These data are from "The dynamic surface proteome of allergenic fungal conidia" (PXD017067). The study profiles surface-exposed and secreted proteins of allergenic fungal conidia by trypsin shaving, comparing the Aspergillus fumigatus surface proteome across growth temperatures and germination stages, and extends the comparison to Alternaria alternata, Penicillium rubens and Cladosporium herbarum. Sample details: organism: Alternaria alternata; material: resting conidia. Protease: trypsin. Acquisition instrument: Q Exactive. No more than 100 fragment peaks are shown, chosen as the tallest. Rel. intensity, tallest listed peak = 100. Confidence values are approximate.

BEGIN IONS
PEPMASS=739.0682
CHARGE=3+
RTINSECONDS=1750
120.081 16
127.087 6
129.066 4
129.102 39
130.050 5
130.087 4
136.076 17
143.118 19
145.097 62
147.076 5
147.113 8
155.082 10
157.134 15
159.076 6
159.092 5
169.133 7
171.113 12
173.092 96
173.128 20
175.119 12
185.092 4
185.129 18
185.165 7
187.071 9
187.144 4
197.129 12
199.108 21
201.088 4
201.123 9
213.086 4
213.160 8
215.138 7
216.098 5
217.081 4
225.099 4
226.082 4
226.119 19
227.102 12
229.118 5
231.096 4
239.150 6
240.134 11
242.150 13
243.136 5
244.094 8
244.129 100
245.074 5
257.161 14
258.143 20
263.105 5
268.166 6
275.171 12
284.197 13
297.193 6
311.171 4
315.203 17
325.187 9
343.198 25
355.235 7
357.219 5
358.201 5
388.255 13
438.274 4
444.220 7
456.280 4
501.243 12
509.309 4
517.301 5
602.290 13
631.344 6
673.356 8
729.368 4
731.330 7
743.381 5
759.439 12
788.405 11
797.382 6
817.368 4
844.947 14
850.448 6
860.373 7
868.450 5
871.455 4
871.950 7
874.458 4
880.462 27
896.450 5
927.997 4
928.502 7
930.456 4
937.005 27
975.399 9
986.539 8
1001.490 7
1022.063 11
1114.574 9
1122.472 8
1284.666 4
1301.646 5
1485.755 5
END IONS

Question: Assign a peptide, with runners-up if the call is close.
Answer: {"TAAVLALTEVRSEDKNELQK": 0.99}

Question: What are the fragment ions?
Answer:
  129.102 y1-H2O
  130.087 y1-NH3
  143.118 internal AV-CO
  145.097 a2
  147.113 y1
  155.082 b2-H2O
  157.134 internal LA-CO
  171.113 internal AV
  173.092 b2
  185.129 internal LA
  185.165 internal VL-CO
  187.144 internal LT-CO
  197.129 internal LT-H2O
  201.123 internal EV-CO
  213.086 internal TE-H2O
  213.160 internal VL
  215.138 internal LT
  216.098 internal NE-CO
  217.081 internal SE
  226.082 internal NE-H2O
  226.119 b3-H2O
  229.118 internal EV
  231.096 internal TE
  242.150 internal LQ
  243.136 internal EL
  244.094 internal NE
  244.129 b3
  257.161 y2-H2O
  258.143 y2-NH3
  275.171 y2
  284.197 internal AVL
  315.203 a4
  325.187 b4-H2O
  343.198 b4
  355.235 internal AAVL
  388.255 y3
  438.274 b5-H2O
  456.280 b5
  509.309 b6-H2O
  517.301 y4
  631.344 y5
  673.356 y11 2+
  729.368 y12-NH3 2+
  759.439 y6
  788.405 y13 2+
  844.947 y14 2+
  871.455 y15-H2O 2+
  871.950 y15-NH3 2+
  874.458 y7
  880.462 y15 2+
  927.997 y16-H2O 2+
  928.502 y16-NH3 2+
  937.005 y16 2+
  986.539 y17 2+
  1022.063 y18 2+

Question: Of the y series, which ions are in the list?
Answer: y1, y2, y3, y4, y5, y6, y7, y11, y13, y14, y15, y16, y17 and y18.

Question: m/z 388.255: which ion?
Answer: That's y3 at m/z 388.255, in other words the last 3 residues (LQK), charge 1+.